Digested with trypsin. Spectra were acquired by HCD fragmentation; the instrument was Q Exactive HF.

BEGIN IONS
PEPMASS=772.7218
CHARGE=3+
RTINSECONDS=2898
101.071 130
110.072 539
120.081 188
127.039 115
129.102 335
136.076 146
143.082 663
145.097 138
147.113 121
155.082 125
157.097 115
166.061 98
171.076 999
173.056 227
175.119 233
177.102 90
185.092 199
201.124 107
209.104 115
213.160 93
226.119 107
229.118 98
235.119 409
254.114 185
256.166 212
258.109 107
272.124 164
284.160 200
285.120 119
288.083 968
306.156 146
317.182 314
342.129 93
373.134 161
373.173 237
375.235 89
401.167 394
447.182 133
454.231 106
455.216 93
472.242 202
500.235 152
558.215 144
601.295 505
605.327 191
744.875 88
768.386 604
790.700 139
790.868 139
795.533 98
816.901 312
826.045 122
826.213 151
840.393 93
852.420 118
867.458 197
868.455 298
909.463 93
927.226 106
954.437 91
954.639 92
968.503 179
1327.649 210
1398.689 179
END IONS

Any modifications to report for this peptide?
Yes, it is modified: deamidation on N1.

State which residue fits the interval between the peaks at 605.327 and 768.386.
Observed difference: 163.059. Matching residue: tyrosine (Y). Residue mass: 163.063.

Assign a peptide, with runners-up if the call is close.
N[Deamidated]GDLVLAPHASSNATVYTETVR, probability 98%

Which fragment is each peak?
110.072 Imm-H; 136.076 Imm-Y; 173.056 b2; 175.119 y1; 288.083 b3; 306.156 int APH; 373.173 a4; 375.235 y3; 401.167 b4; 472.242 a5; 500.235 b5; 605.327 y5; 768.386 y6; 816.901 y15^2; 852.420 y16^2; 867.458 y7; 968.503 y8; 1327.649 y12; 1398.689 y13

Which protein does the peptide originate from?
LD25668p (east-RB, D0Z755), residues 1729 to 1750; number of other genes with the same peptide: 1.

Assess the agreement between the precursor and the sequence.
The error is +1.8 ppm relative to the theoretical m/z of 772.7204.

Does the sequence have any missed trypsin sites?
The peptide contains none.